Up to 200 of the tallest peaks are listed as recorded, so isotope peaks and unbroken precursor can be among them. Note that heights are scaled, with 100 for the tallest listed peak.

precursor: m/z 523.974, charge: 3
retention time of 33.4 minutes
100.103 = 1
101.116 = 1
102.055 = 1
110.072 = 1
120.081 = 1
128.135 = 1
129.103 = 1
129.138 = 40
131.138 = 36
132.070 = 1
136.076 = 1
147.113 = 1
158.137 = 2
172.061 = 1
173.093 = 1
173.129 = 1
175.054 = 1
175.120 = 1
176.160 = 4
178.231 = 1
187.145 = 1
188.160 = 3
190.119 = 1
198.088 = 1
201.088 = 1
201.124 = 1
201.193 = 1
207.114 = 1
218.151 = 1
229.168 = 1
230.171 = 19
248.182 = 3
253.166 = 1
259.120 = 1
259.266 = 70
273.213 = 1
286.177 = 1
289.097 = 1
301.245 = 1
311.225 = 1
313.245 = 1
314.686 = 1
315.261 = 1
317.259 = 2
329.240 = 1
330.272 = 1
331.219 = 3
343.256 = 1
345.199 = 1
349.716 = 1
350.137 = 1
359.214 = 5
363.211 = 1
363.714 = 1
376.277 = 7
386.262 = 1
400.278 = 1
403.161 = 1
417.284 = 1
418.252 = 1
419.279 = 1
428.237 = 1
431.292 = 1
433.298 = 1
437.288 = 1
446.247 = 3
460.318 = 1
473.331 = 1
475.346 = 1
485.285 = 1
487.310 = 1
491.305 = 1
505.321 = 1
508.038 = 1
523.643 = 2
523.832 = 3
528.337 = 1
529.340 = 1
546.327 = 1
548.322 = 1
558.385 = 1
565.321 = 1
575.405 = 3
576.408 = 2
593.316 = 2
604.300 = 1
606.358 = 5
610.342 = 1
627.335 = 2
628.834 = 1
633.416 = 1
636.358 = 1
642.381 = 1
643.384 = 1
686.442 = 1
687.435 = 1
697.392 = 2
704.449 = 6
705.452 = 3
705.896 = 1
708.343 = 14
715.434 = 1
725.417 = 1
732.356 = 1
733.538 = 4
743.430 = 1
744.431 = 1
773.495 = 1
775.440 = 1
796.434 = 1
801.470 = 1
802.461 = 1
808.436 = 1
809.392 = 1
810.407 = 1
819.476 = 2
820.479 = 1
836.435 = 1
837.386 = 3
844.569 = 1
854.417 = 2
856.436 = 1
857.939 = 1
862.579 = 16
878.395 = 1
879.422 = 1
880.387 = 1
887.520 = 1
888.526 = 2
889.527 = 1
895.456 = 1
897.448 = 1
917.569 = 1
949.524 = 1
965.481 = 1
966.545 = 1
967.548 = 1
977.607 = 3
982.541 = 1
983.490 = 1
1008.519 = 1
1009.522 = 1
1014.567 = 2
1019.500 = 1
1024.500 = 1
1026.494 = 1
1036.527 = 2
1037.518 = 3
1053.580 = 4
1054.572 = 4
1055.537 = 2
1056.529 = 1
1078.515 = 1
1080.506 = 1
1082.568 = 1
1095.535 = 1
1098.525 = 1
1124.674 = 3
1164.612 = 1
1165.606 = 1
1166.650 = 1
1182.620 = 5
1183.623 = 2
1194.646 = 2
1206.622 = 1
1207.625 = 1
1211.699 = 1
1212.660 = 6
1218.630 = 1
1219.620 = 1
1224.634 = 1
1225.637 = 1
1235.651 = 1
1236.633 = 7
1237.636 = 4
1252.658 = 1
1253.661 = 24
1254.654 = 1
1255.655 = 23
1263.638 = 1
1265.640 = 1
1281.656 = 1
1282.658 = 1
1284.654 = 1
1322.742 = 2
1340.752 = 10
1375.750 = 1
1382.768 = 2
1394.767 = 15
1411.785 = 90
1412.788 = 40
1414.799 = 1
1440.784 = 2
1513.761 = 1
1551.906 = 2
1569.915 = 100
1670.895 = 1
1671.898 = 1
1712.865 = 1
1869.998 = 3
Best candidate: (tmt)-ESFDEK(tmt)K(tmt), 0.90
Chemical formula: C62[13C]12H119N12[15N]3O21; Monoisotopic mass: 1568.9019 Da; Share of listed intensity explained: 39%; Cleavages seen: 6 of 6; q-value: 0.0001; Organism: Bacillus subtilis; Order taken from the database: none
What each peak is:
102.055: immonium E
120.081: immonium F
128.135: reporter ion
129.138: reporter ion
131.138: reporter ion
230.171: cleaved tag
331.219: a1
359.214: b1
376.277: y1
418.252: a2
428.237: b2-H2O
446.247: b2
565.321: a3
593.316: b3
606.358: y6 2+
708.343: b4
733.538: y2
809.392: a5
837.386: b5
844.569: y3-H2O
862.579: y3
977.607: y4
1124.674: y5
1166.650: a6
1194.646: b6
1211.699: y6
1569.915: parent

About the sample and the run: Organism(s): Bacillus subtilis PY79. Sample details: strain: PY79; material: mature spores; extract: high pH reversed-phase peptide fraction; fraction: 3. The proteins were cleaved with trypsin. Instrument of acquisition: Orbitrap Fusion.